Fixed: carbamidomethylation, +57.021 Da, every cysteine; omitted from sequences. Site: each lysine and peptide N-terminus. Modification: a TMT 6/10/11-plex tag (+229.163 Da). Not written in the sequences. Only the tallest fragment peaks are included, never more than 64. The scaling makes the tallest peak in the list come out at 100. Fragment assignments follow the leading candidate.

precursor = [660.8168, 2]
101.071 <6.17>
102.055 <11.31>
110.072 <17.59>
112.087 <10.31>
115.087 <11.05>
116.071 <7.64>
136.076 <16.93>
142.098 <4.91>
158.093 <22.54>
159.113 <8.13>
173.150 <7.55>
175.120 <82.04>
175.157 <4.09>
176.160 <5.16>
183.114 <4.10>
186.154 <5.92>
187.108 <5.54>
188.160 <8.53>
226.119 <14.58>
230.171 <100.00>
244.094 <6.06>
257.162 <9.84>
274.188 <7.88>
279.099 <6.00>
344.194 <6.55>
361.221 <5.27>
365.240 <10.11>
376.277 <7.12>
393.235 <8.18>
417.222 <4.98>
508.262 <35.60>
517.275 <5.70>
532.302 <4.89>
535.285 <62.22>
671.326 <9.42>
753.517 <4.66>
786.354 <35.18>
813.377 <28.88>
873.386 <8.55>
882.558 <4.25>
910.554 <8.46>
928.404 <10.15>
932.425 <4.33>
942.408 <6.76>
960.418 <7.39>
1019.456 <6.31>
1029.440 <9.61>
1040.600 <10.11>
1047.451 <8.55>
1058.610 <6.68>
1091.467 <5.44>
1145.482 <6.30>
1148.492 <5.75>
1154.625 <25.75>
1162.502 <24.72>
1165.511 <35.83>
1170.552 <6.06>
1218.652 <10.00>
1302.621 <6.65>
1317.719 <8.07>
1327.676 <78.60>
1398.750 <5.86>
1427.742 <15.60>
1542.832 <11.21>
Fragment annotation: y1 = 175.120 | y2 = 274.188 | y3 = 361.221 | y5 = 535.285 | y7 = 813.377 | y8 = 928.404 | b1 = 393.235 | b2 = 508.262 | b3 = 671.326 | b4 = 786.354 | b5 = 873.386 | b6 = 960.418 | b7 = 1047.451 | y1-NH3 = 158.093 | y2-NH3 = 257.162 | y3-NH3 = 344.194 | y5-H2O = 517.275 | b6-H2O = 942.408 | b7-H2O = 1029.440 | a1 = 365.240 | a6 = 932.425 | a7 = 1019.456 | internal SV-CO = 159.113 | internal SV = 187.108 | internal DY = 279.099 | R-NH3 immonium = 112.087 | Y immonium = 136.076 | tag ion = 230.171
Matches:
1. YDYDSSSVR | very strong
Modifications: only the fixed ones; Elemental formula: C54[13C]4H86N13[15N]O21; Monoisotopic mass: 1319.6196 Da; Precursor mass error: -0.5 ppm; Cleavages seen: 8 of 8; Taxon: Homo sapiens; Neutral mass: 1319.619 Da; Residues the ladder does not order: none

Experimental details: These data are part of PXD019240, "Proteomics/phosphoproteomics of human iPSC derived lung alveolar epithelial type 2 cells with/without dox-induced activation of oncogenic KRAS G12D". Source organism: Homo sapiens. The sample: strain: iPSC line with NKX2-1 GFP and SFTPC tdTomato reporters; material: iPSC-derived alveolar epithelial type 2 cells; genotype: doxycycline-inducible KRAS G12D in AAVS1; extract: whole proteome; tmt mix: doxycycline vs vehicle. Digestion: trypsin. Spectra from Q Exactive HF-X. Peaks come from MaxQuant's processed lists, in which most multiply charged fragments are given as 1+.